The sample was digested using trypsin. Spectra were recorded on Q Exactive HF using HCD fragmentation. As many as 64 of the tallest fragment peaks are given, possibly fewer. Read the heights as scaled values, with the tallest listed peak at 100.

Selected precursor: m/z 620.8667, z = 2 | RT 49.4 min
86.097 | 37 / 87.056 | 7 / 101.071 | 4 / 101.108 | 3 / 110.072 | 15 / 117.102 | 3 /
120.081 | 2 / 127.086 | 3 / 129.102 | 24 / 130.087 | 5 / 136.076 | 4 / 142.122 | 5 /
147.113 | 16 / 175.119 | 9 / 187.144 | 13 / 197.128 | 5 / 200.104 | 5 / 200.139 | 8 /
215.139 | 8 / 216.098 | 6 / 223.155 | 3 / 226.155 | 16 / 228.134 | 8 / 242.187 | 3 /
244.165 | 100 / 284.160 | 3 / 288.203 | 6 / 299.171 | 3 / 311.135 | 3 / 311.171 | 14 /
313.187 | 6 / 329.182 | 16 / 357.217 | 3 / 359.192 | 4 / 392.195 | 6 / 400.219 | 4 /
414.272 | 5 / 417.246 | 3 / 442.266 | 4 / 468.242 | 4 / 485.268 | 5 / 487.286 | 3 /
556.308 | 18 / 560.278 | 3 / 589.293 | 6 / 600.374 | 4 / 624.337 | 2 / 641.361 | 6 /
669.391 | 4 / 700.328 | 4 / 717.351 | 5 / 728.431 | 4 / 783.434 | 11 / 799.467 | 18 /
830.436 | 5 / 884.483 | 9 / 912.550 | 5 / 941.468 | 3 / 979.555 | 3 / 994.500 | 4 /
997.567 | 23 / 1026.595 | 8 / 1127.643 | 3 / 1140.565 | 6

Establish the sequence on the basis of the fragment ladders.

With a charge of 2+, the precursor at m/z 620.8667 amounts to 1239.719 Da as a neutral molecule.

From a start of water plus a proton (19.018), the y ions read from the C-terminal end:
y1 147.113: +128.095 = K
y2 244.165: +97.052 = P
y3 359.192: +115.027 = D
y4 487.286: +128.094 = K
y5 600.374: +113.088 = L/I
y6 728.431: +128.057 = Q
y7 799.467: +71.036 = A
y8 912.550: +113.083 = L/I
y9 1026.595: +114.045 = N
y10 1127.643: +101.048 = T
Going from the last y ion to the whole peptide (MH+): 113.08 = L/I

Here is the b series, read from the N-terminus and starting from a proton (1.007):
b2 215.139: +214.132 = a gap that could be L/I + T
b3 329.182: +114.043 = N
b4 442.266: +113.084 = L/I
b6 641.361: +199.095 = a gap that could be A + Q
b 997.567: +356.206 = a gap that this step does not resolve
Whole peptide (MH+, less water) minus the last b ion: 225.15 = a gap that could be K + P

matched_peptide = ITNLAQLKDPK; calculated_mass = 1239.719 Da. Caveat: nothing in these steps tells L from I.

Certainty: near certain, 99%
Fragment assignments: y1+ = 147.113 | y2+ = 244.165 | y3+ = 359.192 | y4+ = 487.286 | y5+ = 600.374 | y6+ = 728.431 | y7+ = 799.467 | y8+ = 912.550 | y9+ = 1026.595 | y10+ = 1127.643 | b2+ = 215.139 | b3+ = 329.182 | b4+ = 442.266 | b6+ = 641.361 | b9+ = 997.567 | y1-H2O+ = 129.102 | y1-NH3+ = 130.087 | y2-H2O+ = 226.155 | b2-H2O+ = 197.128 | b3-H2O+ = 311.171 | b6-NH3+ = 624.337 | b9-H2O+ = 979.555 | a2+ = 187.144 | a4+ = 414.272 | internal-AQ = 200.104 | internal-NL-CO = 200.139 | internal-TN = 216.098 | internal-NL = 228.134 | internal-LK = 242.187 | internal-NLA = 299.171 | internal-LAQ = 313.187 | internal-TNLA = 400.219 | internal-QLKD = 485.268 | imm(L/I) = 86.097 | imm(N) = 87.056 | imm(Q) = 101.071 | imm(K) = 101.108